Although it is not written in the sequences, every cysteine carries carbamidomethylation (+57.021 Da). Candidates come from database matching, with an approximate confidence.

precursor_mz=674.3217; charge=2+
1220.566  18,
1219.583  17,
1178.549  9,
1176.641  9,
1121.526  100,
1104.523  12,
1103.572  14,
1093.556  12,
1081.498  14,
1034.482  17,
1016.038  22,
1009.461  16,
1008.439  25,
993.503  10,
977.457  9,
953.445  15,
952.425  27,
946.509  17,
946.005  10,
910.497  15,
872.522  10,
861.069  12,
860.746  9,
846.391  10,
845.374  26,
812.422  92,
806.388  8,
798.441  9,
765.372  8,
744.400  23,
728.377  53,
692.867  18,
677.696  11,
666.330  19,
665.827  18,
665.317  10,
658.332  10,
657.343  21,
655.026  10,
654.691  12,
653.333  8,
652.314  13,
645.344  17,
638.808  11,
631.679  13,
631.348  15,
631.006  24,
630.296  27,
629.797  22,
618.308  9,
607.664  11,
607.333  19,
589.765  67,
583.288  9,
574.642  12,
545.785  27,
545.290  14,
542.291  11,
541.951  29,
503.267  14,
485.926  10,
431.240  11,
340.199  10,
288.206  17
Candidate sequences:
1. KGQGPDFDYLHA - tentative
Fragment assignments:
340.199  y3
503.267  y4
583.288  b6
629.797  b11^2+
630.296  b11^2+ isotope
665.317  precursor-18^2+
765.372  y6
845.374  b8
1008.439  b9
1121.526  b10

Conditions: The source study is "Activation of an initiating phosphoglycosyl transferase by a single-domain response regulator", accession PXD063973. This sample is of Myxococcus xanthus DK 1622 origin. The sample: strain: DK1622 background; material: cells. Digested with trypsin. Instrument and fragmentation method: Orbitrap Exploris 480, HCD.